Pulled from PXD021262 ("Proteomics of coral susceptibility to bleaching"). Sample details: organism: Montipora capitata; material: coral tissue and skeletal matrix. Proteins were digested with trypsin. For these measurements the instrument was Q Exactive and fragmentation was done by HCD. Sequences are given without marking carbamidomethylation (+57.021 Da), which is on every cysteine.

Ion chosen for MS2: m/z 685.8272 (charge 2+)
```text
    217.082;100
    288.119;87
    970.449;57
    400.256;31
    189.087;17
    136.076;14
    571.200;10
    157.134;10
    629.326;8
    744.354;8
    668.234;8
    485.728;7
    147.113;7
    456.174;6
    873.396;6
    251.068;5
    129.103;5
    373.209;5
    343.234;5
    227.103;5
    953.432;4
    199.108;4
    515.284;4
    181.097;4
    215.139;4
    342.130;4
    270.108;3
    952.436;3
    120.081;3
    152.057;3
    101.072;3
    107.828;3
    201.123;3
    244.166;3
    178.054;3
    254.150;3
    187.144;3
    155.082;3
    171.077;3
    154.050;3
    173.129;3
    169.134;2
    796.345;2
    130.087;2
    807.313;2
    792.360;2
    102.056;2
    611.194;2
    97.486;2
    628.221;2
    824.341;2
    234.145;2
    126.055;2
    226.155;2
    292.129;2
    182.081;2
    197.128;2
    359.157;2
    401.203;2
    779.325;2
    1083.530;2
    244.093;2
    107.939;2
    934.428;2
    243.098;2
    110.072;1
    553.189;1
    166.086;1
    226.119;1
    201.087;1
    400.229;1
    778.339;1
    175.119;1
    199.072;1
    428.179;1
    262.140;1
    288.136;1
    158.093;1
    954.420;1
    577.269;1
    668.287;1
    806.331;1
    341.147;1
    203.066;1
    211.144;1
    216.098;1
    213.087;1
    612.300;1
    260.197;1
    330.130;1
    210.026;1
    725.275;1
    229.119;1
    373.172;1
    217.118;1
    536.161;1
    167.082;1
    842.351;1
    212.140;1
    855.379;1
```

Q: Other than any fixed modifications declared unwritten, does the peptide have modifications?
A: No.

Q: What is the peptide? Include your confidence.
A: SEAVPEENDGPVK
Match confidence: 99%
Other contenders: none

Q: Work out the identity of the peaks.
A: immonium E (102.056) | y1-H2O (129.103) | y1-NH3 (130.087) | y1 (147.113) | internal GP (155.082) | internal VP-CO (169.134) | a2 (189.087) | internal VP (197.128) | b2-H2O (199.072) | internal PE-CO (199.108) | internal EA (201.087) | internal EN-CO (216.098) | b2 (217.082) | internal PE (227.103) | internal EN (244.093) | internal GPV (254.150) | b3-H2O (270.108) | b3 (288.119) | y3 (343.234) | y4 (400.256) | y5 (515.284) | y6-NH3 (612.300) | y6 (629.326) | y10 (1083.530)

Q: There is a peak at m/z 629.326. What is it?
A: m/z 629.326 = y6; the last 6 residues (NDGPVK), charge 1+.

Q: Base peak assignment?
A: Assignment for m/z 217.082: b2, i.e. the first 2 residues (SE), charge 1+.